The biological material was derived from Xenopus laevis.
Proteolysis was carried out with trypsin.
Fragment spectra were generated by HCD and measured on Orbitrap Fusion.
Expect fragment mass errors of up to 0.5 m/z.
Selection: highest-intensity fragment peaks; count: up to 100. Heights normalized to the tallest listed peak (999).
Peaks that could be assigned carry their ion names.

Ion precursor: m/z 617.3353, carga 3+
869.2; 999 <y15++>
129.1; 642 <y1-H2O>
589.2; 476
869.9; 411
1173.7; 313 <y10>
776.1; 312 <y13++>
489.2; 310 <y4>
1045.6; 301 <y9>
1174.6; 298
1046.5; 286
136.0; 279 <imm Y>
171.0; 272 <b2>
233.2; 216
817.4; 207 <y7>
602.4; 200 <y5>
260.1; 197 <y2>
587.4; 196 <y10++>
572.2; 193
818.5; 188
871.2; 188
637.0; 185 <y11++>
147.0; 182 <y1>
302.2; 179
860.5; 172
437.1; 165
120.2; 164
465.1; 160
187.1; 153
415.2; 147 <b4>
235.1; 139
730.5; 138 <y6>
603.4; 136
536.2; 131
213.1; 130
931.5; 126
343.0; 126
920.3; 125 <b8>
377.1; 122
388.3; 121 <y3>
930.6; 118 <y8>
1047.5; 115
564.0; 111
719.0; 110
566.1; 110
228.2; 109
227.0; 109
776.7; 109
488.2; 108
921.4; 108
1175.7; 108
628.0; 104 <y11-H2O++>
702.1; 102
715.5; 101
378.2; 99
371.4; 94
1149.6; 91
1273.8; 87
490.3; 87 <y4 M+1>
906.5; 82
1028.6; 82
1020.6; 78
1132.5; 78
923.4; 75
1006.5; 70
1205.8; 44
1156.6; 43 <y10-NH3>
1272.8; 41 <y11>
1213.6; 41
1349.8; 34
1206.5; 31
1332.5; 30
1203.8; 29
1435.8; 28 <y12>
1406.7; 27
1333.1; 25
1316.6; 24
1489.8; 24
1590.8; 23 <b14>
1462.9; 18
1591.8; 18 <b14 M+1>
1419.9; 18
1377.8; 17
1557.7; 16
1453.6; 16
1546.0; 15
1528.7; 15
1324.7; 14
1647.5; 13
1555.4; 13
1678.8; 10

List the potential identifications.
1. IGEDYVKDLSQLTQLK (99%)

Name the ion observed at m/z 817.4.
The ion y7 accounts for m/z 817.4: the last 7 residues (SQLTQLK), charge 1+.